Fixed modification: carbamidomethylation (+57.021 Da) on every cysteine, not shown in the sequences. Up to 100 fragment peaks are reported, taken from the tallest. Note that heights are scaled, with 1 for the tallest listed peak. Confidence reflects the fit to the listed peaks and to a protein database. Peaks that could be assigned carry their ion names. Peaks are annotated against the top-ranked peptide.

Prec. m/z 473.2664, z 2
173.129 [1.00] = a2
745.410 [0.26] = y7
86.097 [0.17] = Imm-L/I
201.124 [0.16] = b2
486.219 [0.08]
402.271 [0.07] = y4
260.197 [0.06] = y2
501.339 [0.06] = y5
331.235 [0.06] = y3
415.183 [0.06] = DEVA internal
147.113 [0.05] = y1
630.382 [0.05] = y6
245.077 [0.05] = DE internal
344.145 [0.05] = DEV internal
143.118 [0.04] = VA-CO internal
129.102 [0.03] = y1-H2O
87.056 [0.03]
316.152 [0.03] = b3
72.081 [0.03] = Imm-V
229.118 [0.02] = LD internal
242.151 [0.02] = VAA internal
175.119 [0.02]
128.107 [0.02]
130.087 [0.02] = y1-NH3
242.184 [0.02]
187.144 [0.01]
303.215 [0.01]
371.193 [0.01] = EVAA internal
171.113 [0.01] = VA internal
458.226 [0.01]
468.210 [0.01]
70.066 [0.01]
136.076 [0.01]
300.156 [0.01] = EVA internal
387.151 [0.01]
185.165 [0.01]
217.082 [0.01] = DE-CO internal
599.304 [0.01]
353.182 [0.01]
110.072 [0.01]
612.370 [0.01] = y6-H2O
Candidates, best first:
1) SLDEVAALK (secure, 99%)
Modified residues: none; Formula: C41H72N10O15; Monoisotopic mass: 944.5179 Da; Precursor mass error: +0.4 ppm; Bond coverage: 7 of 8; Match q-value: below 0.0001; Species: Frankia alni; Precursor neutral mass: 944.518 Da; Order taken from the database: S1-L2

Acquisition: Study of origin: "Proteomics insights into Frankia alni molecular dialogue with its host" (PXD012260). Taxon: Frankia alni ACN14a. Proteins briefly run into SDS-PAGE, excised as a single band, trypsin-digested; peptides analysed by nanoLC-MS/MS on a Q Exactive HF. Experimental condition: strain: ACN14a. The digest was prepared with trypsin.